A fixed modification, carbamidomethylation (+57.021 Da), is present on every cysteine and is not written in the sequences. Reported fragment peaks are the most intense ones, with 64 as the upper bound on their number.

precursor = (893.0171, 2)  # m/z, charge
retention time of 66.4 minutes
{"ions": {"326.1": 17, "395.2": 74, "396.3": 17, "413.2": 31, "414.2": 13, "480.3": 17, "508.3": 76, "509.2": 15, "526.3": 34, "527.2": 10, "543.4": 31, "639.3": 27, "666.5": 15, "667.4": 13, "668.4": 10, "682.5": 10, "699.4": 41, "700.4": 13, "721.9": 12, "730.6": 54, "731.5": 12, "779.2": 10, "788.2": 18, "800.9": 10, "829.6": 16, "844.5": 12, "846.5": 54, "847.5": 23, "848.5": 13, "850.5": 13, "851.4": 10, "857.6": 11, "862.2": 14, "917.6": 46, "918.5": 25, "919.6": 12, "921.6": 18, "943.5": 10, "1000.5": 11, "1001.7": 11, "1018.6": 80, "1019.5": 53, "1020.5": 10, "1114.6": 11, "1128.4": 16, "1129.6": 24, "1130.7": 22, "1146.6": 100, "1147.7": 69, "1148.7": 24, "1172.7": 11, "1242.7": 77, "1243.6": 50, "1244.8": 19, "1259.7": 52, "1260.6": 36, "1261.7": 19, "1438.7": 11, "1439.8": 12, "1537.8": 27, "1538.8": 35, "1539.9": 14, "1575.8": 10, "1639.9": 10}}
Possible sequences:
1) [+26.0157]-ALDSLIQTAFRPVVTK: 0.85
Calculated mass: 1784.0196 Da | Error: +0.0 ppm | Explained intensity: 73% | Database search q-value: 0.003 | Precursor neutral mass: 1784.020 Da | Order not fixed by the main ion series: P12-V13, T15-K16
Interpreted peaks: 326.1 (b3), 395.2 (b4-H2O), 396.3 (b4-H2O M+1), 413.2 (b4), 508.3 (b5-H2O), 509.2 (b5-H2O M+1), 526.3 (b5), 527.2 (b5 M+1), 543.4 (y5), 639.3 (b6), 682.5 (y6-NH3), 699.4 (y6), 700.4 (y6 M+1), 730.6 (y13²⁺), 788.2 (y14²⁺), 844.5 (y15²⁺), 846.5 (y7), 847.5 (y7 M+1), 850.5 (b8-H2O), 917.6 (y8), 918.5 (y8 M+1), 1018.6 (y9), 1019.5 (y9 M+1), 1129.6 (y10-NH3), 1146.6 (y10), 1147.7 (y10 M+1), 1242.7 (b11), 1243.6 (b11 M+1), 1259.7 (y11), 1260.6 (y11 M+1), 1438.7 (b13), 1537.8 (b14)

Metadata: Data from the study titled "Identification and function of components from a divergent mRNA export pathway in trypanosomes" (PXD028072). organism=Trypanosoma cruzi Dm28c. Sample conditions: strain: Dm28c; treatment: pull-down bait TcSub2. Digestion was done with trypsin. The spectra were recorded on LTQ Orbitrap XL ETD. MS2 resolution: low (0.5 m/z tolerance).